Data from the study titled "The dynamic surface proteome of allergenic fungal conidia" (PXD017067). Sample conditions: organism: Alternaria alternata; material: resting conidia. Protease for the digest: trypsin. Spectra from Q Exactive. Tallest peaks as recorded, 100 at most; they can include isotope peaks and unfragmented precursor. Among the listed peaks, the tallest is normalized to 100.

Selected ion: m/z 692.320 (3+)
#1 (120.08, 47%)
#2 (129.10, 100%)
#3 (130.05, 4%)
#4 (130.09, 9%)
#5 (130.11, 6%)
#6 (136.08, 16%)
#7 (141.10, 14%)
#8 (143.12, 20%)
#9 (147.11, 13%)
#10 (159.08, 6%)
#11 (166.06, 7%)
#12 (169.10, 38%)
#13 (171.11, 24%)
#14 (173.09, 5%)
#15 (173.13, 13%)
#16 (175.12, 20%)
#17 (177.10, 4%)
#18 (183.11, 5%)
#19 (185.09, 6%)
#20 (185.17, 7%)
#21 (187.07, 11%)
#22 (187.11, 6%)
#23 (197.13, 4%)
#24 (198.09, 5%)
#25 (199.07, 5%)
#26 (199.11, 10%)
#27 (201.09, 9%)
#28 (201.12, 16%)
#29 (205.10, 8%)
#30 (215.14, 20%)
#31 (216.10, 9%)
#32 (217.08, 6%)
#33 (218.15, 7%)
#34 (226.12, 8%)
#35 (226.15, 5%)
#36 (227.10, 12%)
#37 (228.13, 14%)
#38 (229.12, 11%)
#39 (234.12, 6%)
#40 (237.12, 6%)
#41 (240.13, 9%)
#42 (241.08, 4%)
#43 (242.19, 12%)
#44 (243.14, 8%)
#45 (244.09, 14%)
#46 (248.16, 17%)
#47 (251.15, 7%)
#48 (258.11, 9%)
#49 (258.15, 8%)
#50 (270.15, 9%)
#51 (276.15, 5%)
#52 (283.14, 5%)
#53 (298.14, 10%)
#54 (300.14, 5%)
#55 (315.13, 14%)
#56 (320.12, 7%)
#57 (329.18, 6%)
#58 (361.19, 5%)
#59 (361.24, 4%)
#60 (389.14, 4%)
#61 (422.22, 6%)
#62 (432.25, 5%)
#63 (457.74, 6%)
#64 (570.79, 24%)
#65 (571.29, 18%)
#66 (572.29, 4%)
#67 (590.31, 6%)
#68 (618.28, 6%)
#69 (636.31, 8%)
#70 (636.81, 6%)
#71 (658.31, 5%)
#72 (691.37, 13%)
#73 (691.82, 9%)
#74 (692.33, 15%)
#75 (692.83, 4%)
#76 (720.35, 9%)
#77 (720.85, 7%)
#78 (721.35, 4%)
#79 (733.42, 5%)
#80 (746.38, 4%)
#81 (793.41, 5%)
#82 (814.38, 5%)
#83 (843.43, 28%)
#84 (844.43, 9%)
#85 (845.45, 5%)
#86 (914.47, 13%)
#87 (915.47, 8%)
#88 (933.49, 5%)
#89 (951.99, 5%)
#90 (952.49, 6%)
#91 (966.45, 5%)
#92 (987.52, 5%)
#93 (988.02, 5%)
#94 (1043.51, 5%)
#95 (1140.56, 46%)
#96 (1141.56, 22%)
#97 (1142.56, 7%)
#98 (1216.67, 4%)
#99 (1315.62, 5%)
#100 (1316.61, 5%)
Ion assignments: 175.12 -> y1 +R, 746.38 -> y6, 843.43 -> y7 +P, 422.22 -> y7²⁺, 914.47 -> y8 +A, 457.74 -> y8²⁺, 1043.51 -> y9 +E, 1140.56 -> y10 +P, 570.79 -> y10²⁺, 636.31 -> y11²⁺ +M, 720.35 -> y13²⁺ +PA, 205.10 -> b2 +FG, 320.12 -> b3 +D, 177.10 -> a2, 270.15 -> int(TPA), 298.14 -> int(PEA), 300.14 -> int(PAM), 120.08 -> imm(F), 571.29 -> y10²⁺ isotope, 636.81 -> y11²⁺ isotope, 720.85 -> y13²⁺ isotope, 721.35 -> y13²⁺ 2nd isotope, 844.43 -> y7 isotope, 915.47 -> y8 isotope, 1141.56 -> y10 isotope
Likeliest peptide: FGDNTTPAMPEAPKQEADR - very strong, 99%
PTMs: none | Elemental formula: C87H135N25O32S | Calculated monoisotopic mass: 2073.9426 Da | Bond coverage: 10 of 18 | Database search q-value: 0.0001 | Measured neutral mass: 2073.938 Da | Peptide ends: one end was not made by the enzyme